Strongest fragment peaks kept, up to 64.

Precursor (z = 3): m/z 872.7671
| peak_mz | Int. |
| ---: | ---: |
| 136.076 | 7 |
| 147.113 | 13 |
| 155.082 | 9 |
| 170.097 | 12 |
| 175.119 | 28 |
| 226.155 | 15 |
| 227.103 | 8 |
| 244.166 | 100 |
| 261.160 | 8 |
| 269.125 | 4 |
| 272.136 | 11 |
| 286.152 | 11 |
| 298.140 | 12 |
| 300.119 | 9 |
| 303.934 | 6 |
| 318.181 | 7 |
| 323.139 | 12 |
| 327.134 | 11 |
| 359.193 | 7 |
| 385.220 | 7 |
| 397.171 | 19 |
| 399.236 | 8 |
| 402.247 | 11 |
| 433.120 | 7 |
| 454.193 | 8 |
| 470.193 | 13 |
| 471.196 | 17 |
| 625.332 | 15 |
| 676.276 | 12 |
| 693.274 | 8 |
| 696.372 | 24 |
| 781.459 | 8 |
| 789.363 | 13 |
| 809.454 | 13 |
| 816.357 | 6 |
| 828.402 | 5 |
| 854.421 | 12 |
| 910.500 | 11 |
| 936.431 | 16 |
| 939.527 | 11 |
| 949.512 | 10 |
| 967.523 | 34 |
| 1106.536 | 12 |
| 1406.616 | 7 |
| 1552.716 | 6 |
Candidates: {"ERIPEALTGPPSDFGLFLSDDDPK": 0.99}
Modifications: none; Chemical formula: C117H178N28O40; Mass error: +1.5 ppm; Share of listed intensity explained: 70%; Cleavages seen: 15 of 23; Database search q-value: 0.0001; Source protein: Talin 1 (TLN1, A0A9L0T6A2); Protein positions: 34-57; Taxon: Equus caballus; Order not shown by the fragments: E1-R2, P4-E5, P11-F14, G15-L16, S19-D21
Labelled peaks:
* 147.113 = y1
* 244.166 = y2
* 359.193 = y3
* 676.276 = y6
* 789.363 = y7
* 936.431 = y8
* 1106.536 = y10
* 1552.716 = y14
* 286.152 = b2
* 399.236 = b3
* 625.332 = b5
* 696.372 = b6
* 809.454 = b7
* 910.500 = b8
* 967.523 = b9
* 226.155 = y2-H2O
* 269.125 = b2-NH3
* 949.512 = b9-H2O
* 781.459 = a7
* 939.527 = a9
* 155.082 = int(GP)
* 227.103 = int(PE)
* 261.160 = int(LF)
* 298.140 = int(PEA)
* 300.119 = int(PSD)
* 318.181 = int(FGL)
* 397.171 = int(PPSD)
* 433.120 = int(SDDD)

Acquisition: In terms of species, the sample is from Equus caballus. Sample conditions: material: synovial fluid; health: healthy; collection: post mortem, abattoir; extract: ProteoMiner low-abundance protein enrichment, on-bead tryptic digest. enzyme=trypsin. Instrument: Q Exactive.